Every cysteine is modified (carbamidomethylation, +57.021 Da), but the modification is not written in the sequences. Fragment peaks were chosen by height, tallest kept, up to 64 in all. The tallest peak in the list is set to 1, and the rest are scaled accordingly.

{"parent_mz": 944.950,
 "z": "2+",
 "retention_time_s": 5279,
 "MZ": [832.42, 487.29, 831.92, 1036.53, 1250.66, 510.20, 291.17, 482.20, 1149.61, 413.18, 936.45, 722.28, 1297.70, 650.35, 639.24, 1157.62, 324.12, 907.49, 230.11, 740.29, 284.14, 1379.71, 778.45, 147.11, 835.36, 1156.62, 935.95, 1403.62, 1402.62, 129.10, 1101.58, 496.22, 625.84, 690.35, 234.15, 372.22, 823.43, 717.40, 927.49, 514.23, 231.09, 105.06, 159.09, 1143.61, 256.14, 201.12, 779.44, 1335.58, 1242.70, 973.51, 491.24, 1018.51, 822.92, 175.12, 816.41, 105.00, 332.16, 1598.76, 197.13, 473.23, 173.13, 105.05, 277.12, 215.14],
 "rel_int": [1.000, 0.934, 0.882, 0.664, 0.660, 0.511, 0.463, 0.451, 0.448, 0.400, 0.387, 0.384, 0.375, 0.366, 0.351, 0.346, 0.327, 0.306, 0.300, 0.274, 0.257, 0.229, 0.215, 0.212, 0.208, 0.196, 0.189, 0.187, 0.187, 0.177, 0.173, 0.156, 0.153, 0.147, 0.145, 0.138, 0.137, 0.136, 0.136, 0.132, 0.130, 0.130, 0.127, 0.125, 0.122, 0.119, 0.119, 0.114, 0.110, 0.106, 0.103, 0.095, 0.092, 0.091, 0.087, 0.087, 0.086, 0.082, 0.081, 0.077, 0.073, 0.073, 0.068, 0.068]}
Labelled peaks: 147.11 [y1 +K], 234.15 [y2 +S], 291.17 [y3 +G], 487.29 [y5 +PV], 650.35 [y6 +Y], 778.45 [y7 +K], 907.49 [y8 +E], 1036.53 [y9 +E], 1149.61 [y10 +I], 1250.66 [y11 +T], 625.84 [y11 2+], 1379.71 [y12 +E], 690.35 [y12 2+], 831.92 [y14 2+ +PW], 324.12 [b3 +[Gln->pyro-Glu]-QDP], 510.20 [b4 +W], 639.24 [b5 +E], 740.29 [b6 +T], 1402.62 [b11], 129.10 [y1-H2O], 372.22 [y4-H2O], 822.92 [y14-H2O 2+], 722.28 [b6-H2O], 835.36 [b7-H2O], 482.20 [a4], 935.95 [prec-H2O 2+], 197.13 [PV internal], 215.14 [TI internal], 256.14 [PW-CO internal], 284.14 [PW internal], 413.18 [PWE internal], 473.23 [ETIE internal], 514.23 [PWET internal], 159.09 [imm(W)], 823.43 [y14-H2O 2+ M+1], 832.42 [y14 2+ M+1], 936.45 [prec-H2O 2+ M+1], 1403.62 [b11 M+1]
Best candidate: [Gln->pyro-Glu]-QDPWETIEEKYPVGSK (0.99)
Molecular formula: C86H125N19O29
Bonds covered: 13 of 15
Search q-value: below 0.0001
Stretches of unproven order: Q1-D2, P12-V13

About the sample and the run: The proteins had been digested by trypsin. Spectra were recorded on Orbitrap Exploris 480 using HCD fragmentation.